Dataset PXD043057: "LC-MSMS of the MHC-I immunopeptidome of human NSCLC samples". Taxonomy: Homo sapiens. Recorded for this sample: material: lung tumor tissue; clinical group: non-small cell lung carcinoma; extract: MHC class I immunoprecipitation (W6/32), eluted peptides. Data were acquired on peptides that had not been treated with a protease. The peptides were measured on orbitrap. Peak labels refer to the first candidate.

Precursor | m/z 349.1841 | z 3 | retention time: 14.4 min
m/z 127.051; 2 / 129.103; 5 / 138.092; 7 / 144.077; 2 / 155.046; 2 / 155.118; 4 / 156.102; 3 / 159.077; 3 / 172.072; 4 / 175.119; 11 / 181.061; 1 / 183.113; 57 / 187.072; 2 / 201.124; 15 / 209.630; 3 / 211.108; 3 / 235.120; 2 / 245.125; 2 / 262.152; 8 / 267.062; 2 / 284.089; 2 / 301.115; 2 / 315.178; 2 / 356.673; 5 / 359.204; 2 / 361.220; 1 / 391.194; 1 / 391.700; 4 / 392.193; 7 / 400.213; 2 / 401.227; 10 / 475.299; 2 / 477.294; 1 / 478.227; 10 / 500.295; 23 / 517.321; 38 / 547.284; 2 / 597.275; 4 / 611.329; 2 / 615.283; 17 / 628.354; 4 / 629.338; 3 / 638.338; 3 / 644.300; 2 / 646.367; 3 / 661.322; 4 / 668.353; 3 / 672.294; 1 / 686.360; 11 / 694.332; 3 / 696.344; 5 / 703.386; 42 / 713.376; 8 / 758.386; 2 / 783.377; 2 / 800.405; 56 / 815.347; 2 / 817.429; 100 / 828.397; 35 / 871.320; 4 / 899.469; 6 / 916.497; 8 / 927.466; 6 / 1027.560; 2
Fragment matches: 144.077 (internal-NG-CO) | 159.077 (internal-GE-CO) | 172.072 (internal-NG) | 175.119 (y1) | 187.072 (internal-GE) | 201.124 (a2) | 209.630 (y3^2+) | 211.108 (b2-H2O) | 245.125 (y2-NH3) | 262.152 (y2) | 301.115 (internal-NGE) | 400.213 (y7-H2O^2+) | 401.227 (y3-NH3) | 500.295 (y4-NH3) | 517.321 (y4) | 628.354 (y5-H2O) | 629.338 (y5-NH3) | 646.367 (y5) | 686.360 (y6-NH3) | 703.386 (y6) | 800.405 (y7-NH3) | 817.429 (y7) | 899.469 (y8-NH3) | 916.497 (y8)
Possible sequences:
1) EVNGEVRSR: 0.99
PTMs: none | Elemental formula: C41H72N16O16 | Monoisotopic mass: 1044.5312 Da | Explained intensity: 61% | Bond coverage: 8 of 8 | Neutral mass: 1044.530 Da | Order taken from the database: none